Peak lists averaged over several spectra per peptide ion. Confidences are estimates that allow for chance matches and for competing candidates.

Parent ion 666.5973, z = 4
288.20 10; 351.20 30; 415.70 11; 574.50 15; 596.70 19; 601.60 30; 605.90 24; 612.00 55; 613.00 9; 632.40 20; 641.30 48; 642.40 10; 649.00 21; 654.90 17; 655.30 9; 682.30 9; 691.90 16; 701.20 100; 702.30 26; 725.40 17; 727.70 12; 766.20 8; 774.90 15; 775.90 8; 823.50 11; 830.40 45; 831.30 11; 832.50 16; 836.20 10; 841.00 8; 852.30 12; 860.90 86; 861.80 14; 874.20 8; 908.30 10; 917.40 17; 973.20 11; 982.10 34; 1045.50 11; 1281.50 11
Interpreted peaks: {"701.20": "y6", "351.20": "y6²⁺", "830.40": "y7 +E", "415.70": "y7²⁺", "691.90": "y13²⁺", "727.70": "y14²⁺ +A", "605.90": "b12²⁺", "1281.50": "b13 +A", "641.30": "b13²⁺", "725.40": "b15²⁺ +PA", "774.90": "b16²⁺ +V", "832.50": "b17²⁺ +D", "860.90": "b18²⁺ +G", "917.40": "b19²⁺ +I", "982.10": "b20²⁺ +E", "632.40": "b13-H2O²⁺", "766.20": "b16-H2O²⁺", "823.50": "b17-H2O²⁺", "973.20": "b20-H2O²⁺", "702.30": "y6 iso1", "831.30": "y7 iso1"}
Match: LGFAIAHALDNSAPAVDGIEPELQSK, 90%
Modifications: none
Chemical formula: C118H187N31O39
Calculated monoisotopic mass: 2662.3602 Da
Explained intensity: 67%
Bond coverage: 8 of 25
Protein match: NADH-quinone oxidoreductase subunit G (nuoG, P33602)
Protein's organism: Escherichia coli

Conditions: Species: Escherichia coli. The experiment used CID for fragmentation. Low-resolution MS/MS; allow 0.5 m/z on fragment masses.